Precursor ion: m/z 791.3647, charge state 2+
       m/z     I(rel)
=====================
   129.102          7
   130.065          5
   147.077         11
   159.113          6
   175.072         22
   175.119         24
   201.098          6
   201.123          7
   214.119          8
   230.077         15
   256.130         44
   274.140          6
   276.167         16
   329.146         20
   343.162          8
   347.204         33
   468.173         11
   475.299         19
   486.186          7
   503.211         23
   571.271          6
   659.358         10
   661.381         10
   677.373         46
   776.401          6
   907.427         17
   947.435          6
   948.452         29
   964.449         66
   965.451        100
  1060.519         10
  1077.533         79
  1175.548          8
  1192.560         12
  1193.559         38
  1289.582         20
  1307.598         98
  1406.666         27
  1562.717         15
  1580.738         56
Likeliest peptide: SSVNNQPSM[Oxidation]KEESK as its M+1 isotope [30%]; or SSVNNQP[Oxidation]SMKEESK as its M+1 isotope [10%]
Observed mass: 1580.715 Da (M+1 peak)
Fragment matches, assuming the first: 1307.598 -> y11 | 1580.738 -> parent | 256.130 -> b3-H2O | 1193.559 -> y10 | 1406.666 -> y12 | 175.072 -> b2 | 1289.582 -> y11-H2O | 147.077 -> a2 | 1175.548 -> y10-H2O | 129.102 -> y1-H2O | 274.140 -> b3

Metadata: The sample was taken from Homo sapiens. The sample: strain: HEK293T; material: cell lysate pulldown; extract: neutravidin affinity pulldown. Peptides were produced with trypsin as the protease. The instrument used was Orbitrap Exploris 480. Processing: isotope clusters collapsed and converted to charge 1; other peaks left as measured.